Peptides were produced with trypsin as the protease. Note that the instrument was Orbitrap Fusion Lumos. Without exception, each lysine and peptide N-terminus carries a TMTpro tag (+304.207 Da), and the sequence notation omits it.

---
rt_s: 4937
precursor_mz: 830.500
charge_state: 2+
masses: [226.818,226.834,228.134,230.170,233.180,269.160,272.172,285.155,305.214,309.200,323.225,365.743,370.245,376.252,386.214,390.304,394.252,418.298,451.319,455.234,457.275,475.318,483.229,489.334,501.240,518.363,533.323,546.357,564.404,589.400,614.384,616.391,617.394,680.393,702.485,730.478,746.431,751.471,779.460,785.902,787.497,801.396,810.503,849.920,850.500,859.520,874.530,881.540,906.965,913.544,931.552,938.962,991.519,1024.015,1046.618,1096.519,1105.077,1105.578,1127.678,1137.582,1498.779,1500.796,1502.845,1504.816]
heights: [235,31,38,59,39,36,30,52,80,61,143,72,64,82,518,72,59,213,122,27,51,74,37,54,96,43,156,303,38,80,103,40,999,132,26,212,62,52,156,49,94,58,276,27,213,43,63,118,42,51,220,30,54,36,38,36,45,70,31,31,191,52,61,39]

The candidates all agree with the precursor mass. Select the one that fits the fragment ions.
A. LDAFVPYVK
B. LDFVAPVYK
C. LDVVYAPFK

Option B, LDFVAPVYK.

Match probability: 99%
Peaks accounted for: whole tag at 305.214; a_1 at 390.304; b_1 at 418.298; y_1 at 451.319; b_2 at 533.323; y_2 at 614.384; b_3 at 680.393; a_4 at 751.471; b_4 at 779.460; y_4 at 810.503; b_5 at 850.500; y_5 at 881.540; b_7 at 1046.618; y_7 at 1127.678